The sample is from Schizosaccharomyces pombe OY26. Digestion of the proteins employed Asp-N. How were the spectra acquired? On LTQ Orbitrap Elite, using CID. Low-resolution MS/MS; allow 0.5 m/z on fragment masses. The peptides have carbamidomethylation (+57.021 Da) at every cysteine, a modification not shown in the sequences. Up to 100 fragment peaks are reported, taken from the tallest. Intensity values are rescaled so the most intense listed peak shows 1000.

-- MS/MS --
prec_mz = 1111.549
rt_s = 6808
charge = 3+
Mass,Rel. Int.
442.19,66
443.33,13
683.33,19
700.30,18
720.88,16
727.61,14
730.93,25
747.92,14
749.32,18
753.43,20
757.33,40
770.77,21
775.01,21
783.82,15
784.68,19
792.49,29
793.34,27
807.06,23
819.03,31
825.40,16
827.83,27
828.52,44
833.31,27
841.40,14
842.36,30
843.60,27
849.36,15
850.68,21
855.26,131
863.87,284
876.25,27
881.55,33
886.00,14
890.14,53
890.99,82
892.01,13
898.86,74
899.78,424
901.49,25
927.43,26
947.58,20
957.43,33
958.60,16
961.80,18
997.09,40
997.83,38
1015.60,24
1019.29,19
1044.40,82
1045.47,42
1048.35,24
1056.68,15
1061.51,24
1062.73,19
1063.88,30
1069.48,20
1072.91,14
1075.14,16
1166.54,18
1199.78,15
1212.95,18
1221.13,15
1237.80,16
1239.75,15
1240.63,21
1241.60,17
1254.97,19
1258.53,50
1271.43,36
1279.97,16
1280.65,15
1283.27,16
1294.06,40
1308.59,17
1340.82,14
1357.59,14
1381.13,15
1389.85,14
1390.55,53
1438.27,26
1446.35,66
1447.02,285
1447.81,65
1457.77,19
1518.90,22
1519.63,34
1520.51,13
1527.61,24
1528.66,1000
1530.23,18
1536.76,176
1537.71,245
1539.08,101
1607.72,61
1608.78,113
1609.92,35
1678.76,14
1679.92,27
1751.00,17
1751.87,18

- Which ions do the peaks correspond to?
    442.19 y3
  1536.76 y13
  1607.72 y14
  957.43 b8
  1044.40 b9
  792.49 b14^2
  827.83 b15^2
  863.87 b16^2
  898.86 b17^2
  947.58 b18^2
  1446.35 b27^2
  855.26 b16-17^2
  443.33 y3 iso1
  958.60 b8 iso1
  1045.47 b9 iso1

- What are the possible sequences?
  DEVEFSHLSKLNLAAAAPVTVDSYGYIYPY (99%)